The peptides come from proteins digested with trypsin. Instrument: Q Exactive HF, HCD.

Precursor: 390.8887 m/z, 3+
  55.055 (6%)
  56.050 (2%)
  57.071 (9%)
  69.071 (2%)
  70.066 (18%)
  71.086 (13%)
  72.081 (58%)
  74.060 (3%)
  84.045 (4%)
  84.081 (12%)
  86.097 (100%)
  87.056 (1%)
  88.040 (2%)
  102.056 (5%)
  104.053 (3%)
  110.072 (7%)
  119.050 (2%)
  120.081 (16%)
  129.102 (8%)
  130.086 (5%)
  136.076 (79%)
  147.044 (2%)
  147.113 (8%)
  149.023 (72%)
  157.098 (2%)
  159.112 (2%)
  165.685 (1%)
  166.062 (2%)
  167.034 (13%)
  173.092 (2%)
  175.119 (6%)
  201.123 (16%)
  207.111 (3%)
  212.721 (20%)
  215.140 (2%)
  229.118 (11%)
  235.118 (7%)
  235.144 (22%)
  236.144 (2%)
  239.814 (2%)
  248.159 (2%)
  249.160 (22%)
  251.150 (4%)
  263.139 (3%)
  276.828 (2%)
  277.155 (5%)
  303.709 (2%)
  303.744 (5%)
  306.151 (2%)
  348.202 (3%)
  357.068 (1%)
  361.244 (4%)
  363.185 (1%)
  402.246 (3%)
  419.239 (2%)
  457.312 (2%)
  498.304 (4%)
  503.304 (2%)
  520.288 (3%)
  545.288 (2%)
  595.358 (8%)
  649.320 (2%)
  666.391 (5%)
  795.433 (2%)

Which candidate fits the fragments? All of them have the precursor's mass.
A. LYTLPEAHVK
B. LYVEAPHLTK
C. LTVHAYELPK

B, LYVEAPHLTK. The b and y ion matches total 3 for A, 9 for B and 3 for C.

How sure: very strong, 99%
Peak identities: 147.113 (y(1)); 74.060 (y(1)^2+); 248.159 (y(2)); 361.244 (y(3)); 498.304 (y(4)); 595.358 (y(5)); 666.391 (y(6)); 795.433 (y(7)); 277.155 (b(2)); 129.102 (y(1)-H2O); 130.086 (y(1)-NH3); 520.288 (y(9)-H2O^2+); 249.160 (a(2)); 201.123 (VE-CO internal); 215.140 (LT internal); 229.118 (VE internal); 235.118 (PH internal); 235.144 (YV-CO internal); 251.150 (HL internal); 263.139 (YV internal); 348.202 (PHL internal); 419.239 (APHL internal); 70.066 (immonium P); 72.081 (immonium V); 84.045 (immonium E-H2O); 84.081 (immonium K-NH3); 86.097 (immonium L/I); 102.056 (immonium E); 110.072 (immonium H); 136.076 (immonium Y)